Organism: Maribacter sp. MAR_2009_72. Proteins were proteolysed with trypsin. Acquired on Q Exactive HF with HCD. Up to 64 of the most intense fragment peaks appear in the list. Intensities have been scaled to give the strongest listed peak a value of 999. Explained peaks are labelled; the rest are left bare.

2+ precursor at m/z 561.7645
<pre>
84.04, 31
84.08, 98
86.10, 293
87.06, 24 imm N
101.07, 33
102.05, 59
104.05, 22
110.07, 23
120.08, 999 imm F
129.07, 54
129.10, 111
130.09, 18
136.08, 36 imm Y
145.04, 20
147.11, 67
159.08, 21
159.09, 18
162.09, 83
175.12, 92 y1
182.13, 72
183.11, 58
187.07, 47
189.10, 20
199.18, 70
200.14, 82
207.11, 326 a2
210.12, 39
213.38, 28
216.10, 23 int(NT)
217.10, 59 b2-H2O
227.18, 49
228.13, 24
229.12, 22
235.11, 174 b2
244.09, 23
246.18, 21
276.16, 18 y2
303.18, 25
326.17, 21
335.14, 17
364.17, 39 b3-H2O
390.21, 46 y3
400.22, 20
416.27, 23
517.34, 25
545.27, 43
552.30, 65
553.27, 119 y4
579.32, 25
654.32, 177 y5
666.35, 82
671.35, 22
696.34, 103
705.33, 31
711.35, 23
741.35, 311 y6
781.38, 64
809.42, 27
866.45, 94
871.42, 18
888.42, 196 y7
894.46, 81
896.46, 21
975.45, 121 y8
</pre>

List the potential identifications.
- FSFSTYNTR (0.99)
Likely co-fragmented peptide: QVLDSYIQR (2+, m/z 561.30): 228.13 [b2]; 303.18 [y2]; 579.32 [y4]; 666.35 [y5]; 781.38 [y6]; 894.46 [y7]